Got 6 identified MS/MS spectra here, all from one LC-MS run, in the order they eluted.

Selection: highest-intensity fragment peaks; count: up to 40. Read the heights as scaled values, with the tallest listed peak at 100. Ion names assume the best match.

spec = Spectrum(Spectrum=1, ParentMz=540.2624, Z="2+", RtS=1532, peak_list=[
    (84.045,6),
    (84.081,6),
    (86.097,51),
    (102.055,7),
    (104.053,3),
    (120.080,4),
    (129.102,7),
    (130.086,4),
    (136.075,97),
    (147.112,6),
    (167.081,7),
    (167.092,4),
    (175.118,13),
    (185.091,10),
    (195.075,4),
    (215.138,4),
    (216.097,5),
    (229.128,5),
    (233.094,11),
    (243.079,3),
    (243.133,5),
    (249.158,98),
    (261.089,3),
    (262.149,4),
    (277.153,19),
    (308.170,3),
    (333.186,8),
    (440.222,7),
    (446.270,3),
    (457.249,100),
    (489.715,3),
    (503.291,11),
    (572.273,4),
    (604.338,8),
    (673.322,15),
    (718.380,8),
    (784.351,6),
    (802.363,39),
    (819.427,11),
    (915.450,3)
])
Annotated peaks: y1 +R (175.118); y2 +S (262.149); y3 +A (333.186); y4 +L (446.270); y5 +G (503.291); y6 +T (604.338); y7 +N (718.380); y8 +T (819.427); b2 +EM (261.089); b2-H2O (243.079); a1 (102.055); a2 (233.094); imm(E-H2O) (84.045); imm(L/I) (86.097); imm(M) (104.053)
Peptide call: EMTNTGLASR, 99%
Another precursor seems to contribute: YIETDPANR [z=2] - b2 (277.153); y4 (457.249); y5 (572.273); y6 (673.322); y7 (802.363); y8 (915.450)

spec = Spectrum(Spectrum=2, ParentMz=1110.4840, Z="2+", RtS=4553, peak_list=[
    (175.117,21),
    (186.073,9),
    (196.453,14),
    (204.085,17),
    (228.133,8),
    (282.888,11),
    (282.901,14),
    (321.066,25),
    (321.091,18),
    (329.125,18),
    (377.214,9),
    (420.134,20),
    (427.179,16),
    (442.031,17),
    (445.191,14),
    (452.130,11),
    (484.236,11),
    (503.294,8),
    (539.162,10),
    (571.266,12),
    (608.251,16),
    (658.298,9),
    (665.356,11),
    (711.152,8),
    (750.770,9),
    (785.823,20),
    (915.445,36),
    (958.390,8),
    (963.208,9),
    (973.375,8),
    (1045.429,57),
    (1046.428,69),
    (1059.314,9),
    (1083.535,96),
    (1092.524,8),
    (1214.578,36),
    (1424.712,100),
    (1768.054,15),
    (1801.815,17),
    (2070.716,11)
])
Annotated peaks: y1 +R (175.117); y8 (915.445); y10 +PA (1083.535); y11 +M (1214.578); y13 +PI (1424.712); b2 +C[Carbamidomethyl]C[Carbamidomethyl] (321.066); b3 +V (420.134)
Peptide call: C[Carbamidomethyl]C[Carbamidomethyl]VC[Carbamidomethyl]SEPIMPAPGQEETVR, 90%

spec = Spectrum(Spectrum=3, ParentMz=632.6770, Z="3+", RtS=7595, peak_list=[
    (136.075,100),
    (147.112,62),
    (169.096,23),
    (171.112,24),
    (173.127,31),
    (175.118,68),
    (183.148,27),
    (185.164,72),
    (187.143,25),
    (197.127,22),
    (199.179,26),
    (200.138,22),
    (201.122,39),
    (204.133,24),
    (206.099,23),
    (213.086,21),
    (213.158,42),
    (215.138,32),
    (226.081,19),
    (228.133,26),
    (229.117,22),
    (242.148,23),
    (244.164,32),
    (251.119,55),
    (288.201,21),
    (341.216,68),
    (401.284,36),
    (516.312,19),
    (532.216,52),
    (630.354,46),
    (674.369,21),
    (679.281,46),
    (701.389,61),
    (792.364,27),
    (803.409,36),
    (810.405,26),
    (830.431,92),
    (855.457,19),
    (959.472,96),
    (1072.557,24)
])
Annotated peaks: y1 +R (175.118); y2 +L (288.201); y3 +L (401.284); y4 +D (516.312); y5 +N (630.354); y6 +A (701.389); y7 +E (830.431); y8 +E (959.472); y9 +L (1072.557); b2 +IV (213.158); b3 +Q (341.216); a2 (185.164); internal-VQ-CO (200.138); internal-DL-CO (201.122); internal-VQ (228.133); internal-DL (229.117); internal-QL (242.148)
Peptide call: IVQLQNQLEEANDLLR, 99%

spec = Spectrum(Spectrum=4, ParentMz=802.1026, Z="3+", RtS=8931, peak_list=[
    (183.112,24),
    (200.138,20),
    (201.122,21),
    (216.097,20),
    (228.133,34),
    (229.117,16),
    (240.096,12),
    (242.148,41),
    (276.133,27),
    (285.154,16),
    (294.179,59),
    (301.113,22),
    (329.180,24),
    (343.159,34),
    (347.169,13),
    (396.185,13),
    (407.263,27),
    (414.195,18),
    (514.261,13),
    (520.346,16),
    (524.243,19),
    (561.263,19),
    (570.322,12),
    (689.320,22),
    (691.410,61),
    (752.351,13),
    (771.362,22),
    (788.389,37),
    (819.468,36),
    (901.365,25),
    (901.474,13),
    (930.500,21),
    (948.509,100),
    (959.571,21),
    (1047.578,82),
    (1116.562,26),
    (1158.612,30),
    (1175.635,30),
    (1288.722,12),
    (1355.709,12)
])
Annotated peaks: y2 +FK (294.179); y3 +L (407.263); y4 +L (520.346); y6 +GN (691.410); y7 +Q (819.468); y8 +E (948.509); y9 +V (1047.578); y10 +Q (1175.635); y11 +L (1288.722); b2 +LN (228.133); b3 +D (343.159); b4 +A (414.195); b5 +F (561.263); b6 +Q (689.320); b7 +V (788.389); b8 +L (901.474); b11 +SGA (1116.562); y8-H2O (930.500); y10-NH3 (1158.612); b4-H2O (396.185); b7-NH3 (771.362); a2 (200.138); internal-LS-H2O (183.112); internal-LS (201.122); internal-SGA (216.097); internal-VE (229.117); internal-LQ (242.148); internal-FQ (276.133); internal-GNL (285.154); internal-NDA (301.113); internal-LSGA (329.180); internal-AFQ (347.169)
Peptide call: LNDAFQVLSGALQVEQGNLLFK, 99%

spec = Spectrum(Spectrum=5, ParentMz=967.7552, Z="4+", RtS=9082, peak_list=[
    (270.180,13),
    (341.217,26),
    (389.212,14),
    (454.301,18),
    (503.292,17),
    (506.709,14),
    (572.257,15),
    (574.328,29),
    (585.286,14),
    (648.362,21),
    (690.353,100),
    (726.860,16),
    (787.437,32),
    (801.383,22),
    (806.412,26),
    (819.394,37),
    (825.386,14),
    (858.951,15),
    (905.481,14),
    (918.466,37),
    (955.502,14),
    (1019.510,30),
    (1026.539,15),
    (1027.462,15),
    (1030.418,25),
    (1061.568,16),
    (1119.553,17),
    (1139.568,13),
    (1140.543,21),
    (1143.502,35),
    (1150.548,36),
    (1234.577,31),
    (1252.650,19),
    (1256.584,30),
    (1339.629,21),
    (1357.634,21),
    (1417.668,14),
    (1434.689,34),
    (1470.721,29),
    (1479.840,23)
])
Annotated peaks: y4 (389.212); y7 +PGF (690.353); y8 +E (819.394); y9 +V (918.466); y10 +T (1019.510); y11 +M (1150.548); b3 +VGL (270.180); b4 +A (341.217); b5 +I (454.301); b13^2 (648.362); b15 +LA (1479.840); y8-H2O (801.383); internal-PGTTVE (585.286)
Peptide call: VGLAIKPGTTVEELAPWANQIDMALVMTVEPGFGGQK, 90%

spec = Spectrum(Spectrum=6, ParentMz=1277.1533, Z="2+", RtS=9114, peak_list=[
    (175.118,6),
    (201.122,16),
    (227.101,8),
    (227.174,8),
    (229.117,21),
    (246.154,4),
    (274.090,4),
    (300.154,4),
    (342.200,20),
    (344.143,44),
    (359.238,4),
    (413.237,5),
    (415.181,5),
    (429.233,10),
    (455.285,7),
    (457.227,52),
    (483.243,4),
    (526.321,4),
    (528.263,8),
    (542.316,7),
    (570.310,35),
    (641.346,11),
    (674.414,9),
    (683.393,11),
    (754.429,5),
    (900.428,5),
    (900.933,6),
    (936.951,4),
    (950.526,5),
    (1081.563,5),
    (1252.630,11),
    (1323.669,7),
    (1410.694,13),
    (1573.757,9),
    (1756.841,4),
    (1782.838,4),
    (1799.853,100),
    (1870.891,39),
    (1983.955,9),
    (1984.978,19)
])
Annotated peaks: y1 +R (175.118); y2 +A (246.154); y3 +L (359.238); y6 +TLT (674.414); y8 +FE (950.526); y9 +M (1081.563); y11 +GN (1252.630); y12 +A (1323.669); y13 +S (1410.694); y14 +Y (1573.757); y16 +PE (1799.853); y16^2 (900.428); y17 +A (1870.891); y18 +I (1983.955); b2 +DI (229.117); b3 +D (344.143); b4 +L (457.227); b5 +L (570.310); b6 +I (683.393); b7 +A (754.429); y16-NH3 (1782.838); a2 (201.122); a4 (429.233); a5 (542.316); internal-PE (227.101); internal-LL (227.174); internal-IDL (342.200); internal-IDLL (455.285); y16^2 iso1 (900.933)
Peptide call: DIDLLIAPEYSAGNMFETLTLAR, 99%

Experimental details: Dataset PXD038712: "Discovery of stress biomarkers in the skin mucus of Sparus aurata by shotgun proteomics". Material from Sparus aurata was analysed. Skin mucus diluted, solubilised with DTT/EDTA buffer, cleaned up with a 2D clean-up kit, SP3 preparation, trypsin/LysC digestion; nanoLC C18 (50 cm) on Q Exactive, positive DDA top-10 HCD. Digestion protease: trypsin. Instrument | Q Exactive.